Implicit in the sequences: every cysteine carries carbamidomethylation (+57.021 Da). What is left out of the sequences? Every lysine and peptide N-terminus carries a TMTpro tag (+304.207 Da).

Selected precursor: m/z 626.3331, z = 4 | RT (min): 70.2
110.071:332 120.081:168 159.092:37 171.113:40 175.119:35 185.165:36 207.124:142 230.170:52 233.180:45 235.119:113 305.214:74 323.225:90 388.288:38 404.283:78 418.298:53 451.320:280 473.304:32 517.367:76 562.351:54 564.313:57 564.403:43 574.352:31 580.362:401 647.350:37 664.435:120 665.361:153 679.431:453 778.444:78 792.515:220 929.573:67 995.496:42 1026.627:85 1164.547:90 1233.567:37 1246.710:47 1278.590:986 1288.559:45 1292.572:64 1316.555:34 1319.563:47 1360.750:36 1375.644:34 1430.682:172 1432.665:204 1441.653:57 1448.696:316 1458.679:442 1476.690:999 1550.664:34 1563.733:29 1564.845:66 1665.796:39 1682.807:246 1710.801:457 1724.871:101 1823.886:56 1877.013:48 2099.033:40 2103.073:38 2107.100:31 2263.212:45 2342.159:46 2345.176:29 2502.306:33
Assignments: no assignments
Peptide matches: no confident match
Neutral mass: 2501.303 Da

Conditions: Origin (species): Rattus norvegicus. The sample: material: hippocampus; time: aged (70 weeks old at start); tmt mix: ethanol gavage and water gavage rats; fraction: 12. The protease here was trypsin. The instrument in this experiment was Q Exactive HF.